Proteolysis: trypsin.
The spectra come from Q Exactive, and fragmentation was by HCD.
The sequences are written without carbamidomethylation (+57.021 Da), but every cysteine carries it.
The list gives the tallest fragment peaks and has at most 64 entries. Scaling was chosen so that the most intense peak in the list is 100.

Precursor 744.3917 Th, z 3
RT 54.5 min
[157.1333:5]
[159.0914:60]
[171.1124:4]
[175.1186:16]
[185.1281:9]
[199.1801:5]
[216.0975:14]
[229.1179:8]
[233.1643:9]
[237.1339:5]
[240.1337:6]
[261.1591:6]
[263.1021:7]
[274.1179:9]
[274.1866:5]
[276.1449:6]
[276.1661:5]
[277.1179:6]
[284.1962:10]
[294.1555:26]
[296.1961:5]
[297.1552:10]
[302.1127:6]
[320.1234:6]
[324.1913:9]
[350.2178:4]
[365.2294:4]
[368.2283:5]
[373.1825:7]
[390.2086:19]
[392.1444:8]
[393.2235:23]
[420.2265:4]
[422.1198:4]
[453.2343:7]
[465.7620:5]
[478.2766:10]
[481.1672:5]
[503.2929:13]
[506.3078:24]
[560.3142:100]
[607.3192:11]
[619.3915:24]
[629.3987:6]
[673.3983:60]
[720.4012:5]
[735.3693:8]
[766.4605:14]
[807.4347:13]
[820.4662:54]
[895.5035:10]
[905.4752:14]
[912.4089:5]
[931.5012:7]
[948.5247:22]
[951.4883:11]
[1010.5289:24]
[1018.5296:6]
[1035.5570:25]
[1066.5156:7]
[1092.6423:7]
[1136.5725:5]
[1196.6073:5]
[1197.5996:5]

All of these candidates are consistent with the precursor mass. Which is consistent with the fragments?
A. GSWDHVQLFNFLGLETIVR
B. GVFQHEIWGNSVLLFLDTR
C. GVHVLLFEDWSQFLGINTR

Option C, GVHVLLFEDWSQFLGINTR. Match counts for b and y ions: 2 for A, 2 for B and 17 for C.

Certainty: 99%
Labelled peaks: [(175.1186, "y(1)"), (276.1661, "y(2)"), (390.2086, "y(3)"), (503.2929, "y(4)"), (560.3142, "y(5)"), (673.3983, "y(6)"), (820.4662, "y(7)"), (948.5247, "y(8)"), (1035.5570, "y(9)"), (294.1555, "b(3)"), (393.2235, "b(4)"), (506.3078, "b(5)"), (619.3915, "b(6)"), (766.4605, "b(7)"), (895.5035, "b(8)"), (1010.5289, "b(9)"), (1196.6073, "b(10)"), (373.1825, "y(3)-NH3"), (931.5012, "y(8)-NH3"), (465.7620, "y(8)-H2O^2"), (1018.5296, "y(9)-NH3"), (276.1449, "b(3)-H2O"), (365.2294, "a(4)"), (171.1124, "internal LG"), (216.0975, "internal SQ"), (233.1643, "internal LF-CO"), (237.1339, "internal VH"), (261.1591, "internal LF"), (274.1179, "internal WS"), (277.1179, "internal FE"), (284.1962, "internal LGI"), (302.1127, "internal DW"), (350.2178, "internal HVL"), (392.1444, "internal FED"), (159.0914, "imm(W)")]